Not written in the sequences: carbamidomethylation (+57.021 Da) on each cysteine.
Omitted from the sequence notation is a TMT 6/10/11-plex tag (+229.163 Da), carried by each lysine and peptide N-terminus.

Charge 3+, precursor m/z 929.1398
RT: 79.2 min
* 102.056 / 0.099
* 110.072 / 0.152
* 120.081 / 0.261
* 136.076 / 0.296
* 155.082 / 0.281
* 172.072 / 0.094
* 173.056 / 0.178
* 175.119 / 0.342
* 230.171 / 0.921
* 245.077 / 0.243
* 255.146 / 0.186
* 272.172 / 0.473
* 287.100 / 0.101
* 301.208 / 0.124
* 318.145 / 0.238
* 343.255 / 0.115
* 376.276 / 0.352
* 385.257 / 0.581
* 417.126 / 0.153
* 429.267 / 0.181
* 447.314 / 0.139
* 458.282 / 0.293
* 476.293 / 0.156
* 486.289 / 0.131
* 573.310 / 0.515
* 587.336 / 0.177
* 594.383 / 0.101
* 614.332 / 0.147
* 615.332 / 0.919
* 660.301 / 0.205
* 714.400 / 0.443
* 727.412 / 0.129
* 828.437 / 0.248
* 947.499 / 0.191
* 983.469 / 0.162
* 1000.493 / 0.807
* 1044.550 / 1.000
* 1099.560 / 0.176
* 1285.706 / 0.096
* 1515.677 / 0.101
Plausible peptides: {"AGAGEVNGDVGDEDLLPGYLNDIPR": "99%"}
Theoretical neutral mass: 2784.3769 Da
Mass error: +7.4 ppm
Share of listed intensity explained: 81%
Bonds covered: 16 of 24
From protein: Kelch-like protein 41 (Klhl41, A2AUC9)
Protein's organism: Mus musculus
Observed mass: 2784.398 Da
Order not shown by the fragments: G2-A3, G8-D9, G11-D14, G18-Y19, N21-D22
Interpreted peaks:
* 102.056 / 0.099 [imm E]
* 110.072 / 0.152 [?]
* 120.081 / 0.261 [?]
* 136.076 / 0.296 [imm Y]
* 155.082 / 0.281 [int PG]
* 172.072 / 0.094 [int NG]
* 173.056 / 0.178 [int GD]
* 175.119 / 0.342 [y1]
* 230.171 / 0.921 [intact tag]
* 245.077 / 0.243 [int DE]
* 255.146 / 0.186 [y2-17]
* 272.172 / 0.473 [y2]
* 287.100 / 0.101 [int NGD]
* 301.208 / 0.124 [b1]
* 318.145 / 0.238 [int PGY]
* 343.255 / 0.115 [?]
* 376.276 / 0.352 [?]
* 385.257 / 0.581 [y3]
* 417.126 / 0.153 [int GDED]
* 429.267 / 0.181 [b3]
* 447.314 / 0.139 [?]
* 458.282 / 0.293 [?]
* 476.293 / 0.156 [?]
* 486.289 / 0.131 [b4]
* 573.310 / 0.515 [?]
* 587.336 / 0.177 [a5]
* 594.383 / 0.101 [?]
* 614.332 / 0.147 [y5]
* 615.332 / 0.919 [b5]
* 660.301 / 0.205 [int PGYLND]
* 714.400 / 0.443 [b6]
* 727.412 / 0.129 [y6]
* 828.437 / 0.248 [b7]
* 947.499 / 0.191 [y8]
* 983.469 / 0.162 [b9-17]
* 1000.493 / 0.807 [b9]
* 1044.550 / 1.000 [y9]
* 1099.560 / 0.176 [b10]
* 1285.706 / 0.096 [?]
* 1515.677 / 0.101 [b14]

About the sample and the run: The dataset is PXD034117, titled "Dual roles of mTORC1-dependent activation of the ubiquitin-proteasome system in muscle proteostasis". Species sampled: Mus musculus. Recorded for this sample: material: skeletal muscle. Proteolytic enzyme: trypsin. The experiment used Q Exactive HF as its mass spectrometer.